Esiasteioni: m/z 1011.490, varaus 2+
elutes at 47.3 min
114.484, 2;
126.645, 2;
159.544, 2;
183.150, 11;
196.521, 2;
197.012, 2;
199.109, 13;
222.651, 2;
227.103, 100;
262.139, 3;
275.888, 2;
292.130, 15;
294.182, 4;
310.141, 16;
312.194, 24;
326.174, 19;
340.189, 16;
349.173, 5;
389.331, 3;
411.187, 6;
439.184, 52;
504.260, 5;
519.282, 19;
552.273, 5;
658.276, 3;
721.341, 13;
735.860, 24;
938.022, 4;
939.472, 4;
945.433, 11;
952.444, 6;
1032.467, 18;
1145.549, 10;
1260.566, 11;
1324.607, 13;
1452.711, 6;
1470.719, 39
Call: [-17.0265]-QTPEIPIDISSHSDGLSDK
How sure: 0.99
Modifications: cyclisation to pyroglutamate on the N-terminus
From protein: Mitogen-activated protein kinase kinase kinase 13 (MAP3K13, O43283)
Position in protein: 891-909
Organism: Homo sapiens
Order not fixed by the main ion series: Q1-P3, P6-I7, S11-H12, S13-D14, G15-L16, D18-K19
Interpreted peaks: {"y2": 262.139, "y3": 349.173, "y5": 519.282, "y7": 721.341, "y9": 945.433, "y10": 1032.467, "y11": 1145.549, "y12": 1260.566, "y14": 1470.719, "y14^2": 735.860, "b3": 310.141, "b4": 439.184, "b5": 552.273, "y14-H2O": 1452.711, "b3-H2O": 292.130, "a4": 411.187, "TP internal": 199.109, "PE internal": 227.103, "PID internal": 326.174, "PEI internal": 340.189}

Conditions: Species: Homo sapiens. Method used for fragmentation: HCD.